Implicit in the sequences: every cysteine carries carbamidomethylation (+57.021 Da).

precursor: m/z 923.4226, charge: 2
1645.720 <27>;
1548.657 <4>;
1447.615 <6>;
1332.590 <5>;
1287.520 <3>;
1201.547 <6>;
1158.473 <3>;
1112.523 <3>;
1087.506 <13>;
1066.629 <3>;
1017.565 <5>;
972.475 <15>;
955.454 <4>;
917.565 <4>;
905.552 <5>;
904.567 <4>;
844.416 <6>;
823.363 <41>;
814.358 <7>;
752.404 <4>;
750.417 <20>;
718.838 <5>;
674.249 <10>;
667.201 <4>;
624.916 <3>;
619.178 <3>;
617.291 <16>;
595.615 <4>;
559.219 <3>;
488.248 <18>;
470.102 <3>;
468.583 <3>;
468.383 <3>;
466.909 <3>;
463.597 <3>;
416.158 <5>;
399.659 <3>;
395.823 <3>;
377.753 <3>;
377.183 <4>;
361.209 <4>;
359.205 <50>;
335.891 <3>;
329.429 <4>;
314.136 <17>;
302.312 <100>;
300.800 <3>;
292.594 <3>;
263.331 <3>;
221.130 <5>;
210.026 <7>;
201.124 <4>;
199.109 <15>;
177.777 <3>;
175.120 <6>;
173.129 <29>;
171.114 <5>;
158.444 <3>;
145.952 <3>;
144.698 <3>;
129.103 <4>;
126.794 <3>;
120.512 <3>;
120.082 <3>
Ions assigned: y3 = 359.205, y14(2+) = 823.363, a2 = 173.129, y14 = 1645.720, y4 = 488.248, internal PTD = 314.136, y5 = 617.291, internal PT = 199.109, y8 = 972.475, y9 = 1087.506, internal PTDMND = 674.249, y14-H2O(2+) = 814.358, y12 = 1447.615, y7 = 844.416, y1 = 175.120, y10 = 1201.547, y11 = 1332.590, internal PT-CO = 171.114, b2 = 201.124, y13 = 1548.657, y8-NH3 = 955.454, internal PTDMN = 559.219
Leading candidate: TVPTDMNDQNLEEPSR
P(correct): 99%
Not ruled out: -
Elemental formula: C74H120N22O31S | Error: +5.2 ppm | Cleavages seen: 12 of 15 | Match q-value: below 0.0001 | Stretches of unproven order: T1-V2, N10-L11, P14-S15

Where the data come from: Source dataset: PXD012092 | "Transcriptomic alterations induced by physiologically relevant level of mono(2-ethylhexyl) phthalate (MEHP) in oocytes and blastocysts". The specimen is from Bos taurus. Sample conditions: material: in vitro matured oocytes (pool of 200). Proteins were digested with trypsin. The data come from Q Exactive.